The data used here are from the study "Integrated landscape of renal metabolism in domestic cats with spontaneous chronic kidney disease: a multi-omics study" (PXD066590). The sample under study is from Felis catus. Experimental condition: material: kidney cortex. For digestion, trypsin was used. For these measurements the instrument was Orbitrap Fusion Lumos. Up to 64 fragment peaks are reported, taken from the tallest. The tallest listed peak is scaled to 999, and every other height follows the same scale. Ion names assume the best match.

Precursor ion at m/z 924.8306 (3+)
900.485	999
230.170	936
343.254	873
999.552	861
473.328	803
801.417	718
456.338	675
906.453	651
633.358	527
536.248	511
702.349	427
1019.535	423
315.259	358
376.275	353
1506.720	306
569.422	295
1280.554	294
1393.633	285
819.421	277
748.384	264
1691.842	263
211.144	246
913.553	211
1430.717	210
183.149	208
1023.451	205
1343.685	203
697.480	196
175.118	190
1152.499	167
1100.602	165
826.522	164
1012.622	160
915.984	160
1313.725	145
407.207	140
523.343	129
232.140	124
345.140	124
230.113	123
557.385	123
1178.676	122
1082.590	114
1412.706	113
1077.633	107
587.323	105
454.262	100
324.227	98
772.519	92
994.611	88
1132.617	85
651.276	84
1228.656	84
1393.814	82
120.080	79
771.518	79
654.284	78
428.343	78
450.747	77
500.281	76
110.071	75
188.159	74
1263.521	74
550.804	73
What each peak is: 183.149 internal-PL-CO, 211.144 internal-PL, 230.113 internal-TQ, 230.170 intact tag, 315.259 a1, 324.227 internal-PLI, 343.254 b1, 345.140 internal-TQD, 376.275 y1, 473.328 y2, 587.323 b3, 633.358 y3, 702.349 b4, 748.384 y4, 801.417 b5, 819.421 y5, 900.485 b6, 906.453 y6, 999.552 b7, 1019.535 y7, 1082.590 b8-H2O, 1100.602 b8, 1132.617 y8, 1228.656 b9, 1343.685 b10, 1412.706 b11-H2O, 1430.717 b11
Matches:
#1 [TMT6plex]-IEDDVVVTQDSPLILSADC[Carbamidomethyl]PK[TMT6plex] 99%
Molecular formula: C115[13C]8H204N26[15N]2O41S | Calculated mass: 2771.4669 Da | Mass error: +1.1 ppm | Matched intensity: 63% | Protein: Aminopeptidase P N-terminal domain-containing protein (XPNPEP3, A0ABI8ACG2) | Position in protein: 491-511 | Stretches of unproven order: E2-D3, P12-L13
Likely interfering peptide: [TMT6plex]-LLIQESVWDETMR, charge 2, m/z 924.99; its peaks: 175.118 y1, 407.207 y3, 456.338 b2, 536.248 y4, 569.422 b3, 651.276 y5, 697.480 b4, 826.522 b5, 913.553 b6, 1012.622 b7, 1023.451 y8, 1152.499 y9, 1280.554 y10, 1313.725 b9, 1393.633 y11, 1506.720 y12